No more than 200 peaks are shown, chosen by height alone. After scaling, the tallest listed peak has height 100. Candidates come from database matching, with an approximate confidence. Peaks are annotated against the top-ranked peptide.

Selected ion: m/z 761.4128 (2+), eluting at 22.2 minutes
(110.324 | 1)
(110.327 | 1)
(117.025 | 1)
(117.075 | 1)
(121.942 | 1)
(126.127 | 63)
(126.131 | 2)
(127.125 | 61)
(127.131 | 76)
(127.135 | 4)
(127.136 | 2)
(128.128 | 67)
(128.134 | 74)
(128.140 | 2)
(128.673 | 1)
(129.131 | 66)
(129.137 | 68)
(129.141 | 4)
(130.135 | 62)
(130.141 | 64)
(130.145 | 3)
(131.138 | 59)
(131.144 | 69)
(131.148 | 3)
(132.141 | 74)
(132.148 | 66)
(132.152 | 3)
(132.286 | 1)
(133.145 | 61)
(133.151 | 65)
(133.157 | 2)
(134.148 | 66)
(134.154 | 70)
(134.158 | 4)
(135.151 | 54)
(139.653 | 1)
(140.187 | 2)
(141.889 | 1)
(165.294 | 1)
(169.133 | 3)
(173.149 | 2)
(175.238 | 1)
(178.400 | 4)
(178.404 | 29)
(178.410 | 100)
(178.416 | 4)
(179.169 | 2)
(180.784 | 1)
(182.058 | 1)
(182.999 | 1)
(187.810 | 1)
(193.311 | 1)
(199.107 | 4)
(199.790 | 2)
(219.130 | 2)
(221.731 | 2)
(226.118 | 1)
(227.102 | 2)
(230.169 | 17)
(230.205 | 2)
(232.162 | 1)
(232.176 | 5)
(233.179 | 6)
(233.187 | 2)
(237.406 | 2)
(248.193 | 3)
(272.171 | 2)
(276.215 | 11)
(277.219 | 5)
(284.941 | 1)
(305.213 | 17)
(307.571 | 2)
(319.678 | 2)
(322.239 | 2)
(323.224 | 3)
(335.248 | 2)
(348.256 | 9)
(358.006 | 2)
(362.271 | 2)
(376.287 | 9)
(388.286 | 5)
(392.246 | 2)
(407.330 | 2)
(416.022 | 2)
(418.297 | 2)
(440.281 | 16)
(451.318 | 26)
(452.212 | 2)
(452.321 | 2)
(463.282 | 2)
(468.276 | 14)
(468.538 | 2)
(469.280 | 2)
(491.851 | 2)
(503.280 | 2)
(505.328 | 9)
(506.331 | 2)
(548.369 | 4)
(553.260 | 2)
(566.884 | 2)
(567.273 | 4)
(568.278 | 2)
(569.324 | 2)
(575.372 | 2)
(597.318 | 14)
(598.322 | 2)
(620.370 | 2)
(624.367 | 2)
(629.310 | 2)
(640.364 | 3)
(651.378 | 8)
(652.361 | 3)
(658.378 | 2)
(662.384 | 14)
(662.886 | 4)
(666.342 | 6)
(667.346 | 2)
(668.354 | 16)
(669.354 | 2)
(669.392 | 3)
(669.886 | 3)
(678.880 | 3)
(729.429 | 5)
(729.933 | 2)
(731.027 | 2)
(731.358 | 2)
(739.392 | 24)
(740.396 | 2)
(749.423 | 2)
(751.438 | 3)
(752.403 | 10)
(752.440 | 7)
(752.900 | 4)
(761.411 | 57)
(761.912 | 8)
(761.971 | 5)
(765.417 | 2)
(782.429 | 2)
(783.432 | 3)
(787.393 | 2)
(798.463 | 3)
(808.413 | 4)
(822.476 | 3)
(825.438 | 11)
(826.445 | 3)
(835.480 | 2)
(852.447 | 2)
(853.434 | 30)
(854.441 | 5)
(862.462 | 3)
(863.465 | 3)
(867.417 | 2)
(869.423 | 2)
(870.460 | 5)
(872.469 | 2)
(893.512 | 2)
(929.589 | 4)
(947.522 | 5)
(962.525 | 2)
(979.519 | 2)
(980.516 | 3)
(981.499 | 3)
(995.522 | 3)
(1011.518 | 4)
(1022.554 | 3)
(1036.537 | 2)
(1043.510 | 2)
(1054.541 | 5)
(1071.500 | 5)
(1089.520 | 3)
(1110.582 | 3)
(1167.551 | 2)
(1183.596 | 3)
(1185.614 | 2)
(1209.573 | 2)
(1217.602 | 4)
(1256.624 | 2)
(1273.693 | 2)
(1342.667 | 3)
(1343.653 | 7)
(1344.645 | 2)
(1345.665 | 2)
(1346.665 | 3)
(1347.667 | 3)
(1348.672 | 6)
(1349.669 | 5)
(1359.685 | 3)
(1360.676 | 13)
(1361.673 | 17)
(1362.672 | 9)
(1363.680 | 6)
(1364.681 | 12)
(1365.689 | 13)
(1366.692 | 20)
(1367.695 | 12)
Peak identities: 451.32 y1 +K(+304.21); 669.39 y2 +W(+31.99); 783.43 y3 +N; 1054.54 y6 +EAA; 468.28 b1 +(+304.21)-Y; 597.32 b2 +E; 668.35 b3 +A; 739.39 b4 +A; 853.43 b5 +N; 1071.50 b6 +W(+31.99); 651.38 y2-H2O; 652.36 y2-NH3; 765.42 y3-H2O; 1036.54 y6-H2O; 440.28 a1; 569.32 a2; 640.36 a3; 825.44 a5; 1043.51 a6; 752.40 prec-H2O++; 761.41 prec++; 305.21 whole tag; 126.13 reporter; 126.13 reporter; 127.13 reporter; 127.13 reporter; 127.14 reporter; 127.14 reporter; 128.13 reporter; 128.13 reporter; 128.14 reporter; 129.13 reporter; 129.14 reporter; 129.14 reporter; 130.14 reporter; 130.14 reporter; 130.15 reporter; 131.14 reporter; 131.14 reporter; 131.15 reporter; 132.14 reporter; 132.15 reporter; 132.15 reporter; 133.15 reporter; 133.15 reporter; 133.16 reporter; 134.15 reporter; 134.15 reporter; 134.16 reporter; 135.15 reporter; 452.32 y1 M+1; 469.28 b1 M+1; 598.32 b2 M+1; 669.35 b3 M+1; 740.40 b4 M+1; 752.90 prec-H2O++ M+1; 761.91 prec++ M+1; 826.45 a5 M+1; 854.44 b5 M+1
Rank 1: (+304.21)-YEAANW(+31.99)K(+304.21)
Conf.: good, 90%
Modifications: a TMTpro tag on the N-terminus, dioxidation on W6 and a TMTpro tag on K7 | Elemental formula: C57[13C]14H106N12[15N]4O20 | Explained intensity: 71% | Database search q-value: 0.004 | Protein match: Proteasome subunit alpha type-6 (PSMA6, P60900) | Observed mass: 1520.811 Da | Stretches of unproven order: none

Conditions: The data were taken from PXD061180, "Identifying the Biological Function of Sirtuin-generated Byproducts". The sample is from Homo sapiens. Conditions of this sample: strain: HCT116; material: cell lysate; extract: soluble fraction after 48-58 °C heat gradient; multiplexed treatments: water control, O-acetyl-ADP-ribose, ADP-ribose, nicotinamide, NAD, AMP (1 mM each). The proteins underwent trypsin digestion. For these measurements the instrument was Orbitrap Fusion Lumos and fragmentation was done by HCD.